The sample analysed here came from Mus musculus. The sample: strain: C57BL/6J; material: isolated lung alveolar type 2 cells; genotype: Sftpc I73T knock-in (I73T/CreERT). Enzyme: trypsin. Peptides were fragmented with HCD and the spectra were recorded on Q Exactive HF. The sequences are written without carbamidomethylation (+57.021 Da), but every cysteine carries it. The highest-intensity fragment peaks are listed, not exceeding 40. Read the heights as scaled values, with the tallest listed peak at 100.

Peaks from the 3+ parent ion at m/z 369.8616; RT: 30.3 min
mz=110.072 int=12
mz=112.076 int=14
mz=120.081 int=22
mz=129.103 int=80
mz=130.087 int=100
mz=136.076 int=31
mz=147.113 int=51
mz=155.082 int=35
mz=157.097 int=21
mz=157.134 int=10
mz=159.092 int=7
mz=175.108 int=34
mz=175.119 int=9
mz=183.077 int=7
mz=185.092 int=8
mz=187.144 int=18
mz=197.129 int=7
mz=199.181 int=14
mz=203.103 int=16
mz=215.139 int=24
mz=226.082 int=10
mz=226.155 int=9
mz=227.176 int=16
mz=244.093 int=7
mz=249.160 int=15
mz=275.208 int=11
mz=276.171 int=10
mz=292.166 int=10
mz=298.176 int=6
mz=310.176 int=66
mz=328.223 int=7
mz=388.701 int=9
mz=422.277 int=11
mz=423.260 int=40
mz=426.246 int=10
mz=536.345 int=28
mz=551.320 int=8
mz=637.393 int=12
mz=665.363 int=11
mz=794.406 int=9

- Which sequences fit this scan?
  1. EALENEFKK | 99%

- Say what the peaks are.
  y1	147.113
y2	275.208
y3	422.277
y4	551.320
y5	665.363
y6	794.406
y1-H2O	129.103
y1-NH3	130.087
y6-H2O^2	388.701
b2-H2O	183.077
F immonium	120.081

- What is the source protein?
  Glutathione S-transferase omega-1 (Gsto1, O09131), residues 144 to 152.

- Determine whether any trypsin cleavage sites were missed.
  1, namely after K8.